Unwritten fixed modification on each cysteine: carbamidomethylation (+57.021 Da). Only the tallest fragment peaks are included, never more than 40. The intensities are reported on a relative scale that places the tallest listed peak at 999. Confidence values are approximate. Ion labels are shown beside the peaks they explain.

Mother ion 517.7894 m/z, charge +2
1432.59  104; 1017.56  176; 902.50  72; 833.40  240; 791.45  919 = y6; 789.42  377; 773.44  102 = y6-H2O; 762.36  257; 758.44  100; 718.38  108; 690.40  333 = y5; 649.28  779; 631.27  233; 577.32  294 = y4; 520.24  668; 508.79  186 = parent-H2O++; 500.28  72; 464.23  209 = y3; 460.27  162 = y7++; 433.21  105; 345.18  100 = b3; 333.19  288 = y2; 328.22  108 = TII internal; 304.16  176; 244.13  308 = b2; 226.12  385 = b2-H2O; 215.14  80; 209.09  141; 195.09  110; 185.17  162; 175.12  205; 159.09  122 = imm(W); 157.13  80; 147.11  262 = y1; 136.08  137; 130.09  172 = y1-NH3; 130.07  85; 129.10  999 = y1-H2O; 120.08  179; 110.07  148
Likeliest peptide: DKTIIMWK, 0.99
Elemental formula: C48H79N11O12S | Monoisotopic mass: 1033.5630 Da | Cleavages seen: 7 of 7 | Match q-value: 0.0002

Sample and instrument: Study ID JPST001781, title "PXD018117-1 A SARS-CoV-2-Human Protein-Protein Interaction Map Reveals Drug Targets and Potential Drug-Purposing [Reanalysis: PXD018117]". Proteins were digested with trypsin. Spectra were acquired on Q Exactive Plus.